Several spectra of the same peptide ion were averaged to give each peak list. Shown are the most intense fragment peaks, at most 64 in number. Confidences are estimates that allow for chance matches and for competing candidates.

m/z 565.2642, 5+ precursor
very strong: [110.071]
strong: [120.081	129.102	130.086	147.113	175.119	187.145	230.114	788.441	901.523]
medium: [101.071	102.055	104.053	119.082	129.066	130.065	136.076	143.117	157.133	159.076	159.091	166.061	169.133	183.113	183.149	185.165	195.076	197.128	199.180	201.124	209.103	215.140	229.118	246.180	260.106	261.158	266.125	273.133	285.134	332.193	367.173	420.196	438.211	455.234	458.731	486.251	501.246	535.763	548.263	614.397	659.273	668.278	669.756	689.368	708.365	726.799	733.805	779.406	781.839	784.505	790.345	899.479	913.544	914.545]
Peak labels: y1 +K at 147.113, y2 +V at 246.180, y6 at 708.365, y8++ +HA at 458.731, b2 +AG at 129.066, b3 +H at 266.125, b4 +T at 367.173, b5 +A at 438.211, y1-H2O at 129.102, y1-NH3 at 130.086, b5-H2O at 420.196, b6-H2O at 548.263, a2 at 101.071, internal VHAF at 455.234, imm E at 102.055, imm H at 110.071, imm F at 120.081, imm W at 159.091
Possible identities:
  AGHTAQVNWFHAAEN[Deamidated]GDVHAFADEVK: favoured
  AGHTAQVN[Deamidated]WFHAAENGDVHAFADEVK: outside chance
From protein: Flavohemoprotein (hmp, P24232); Protein positions: 284-309

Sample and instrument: Source species: Escherichia coli. The fragments were produced by HCD.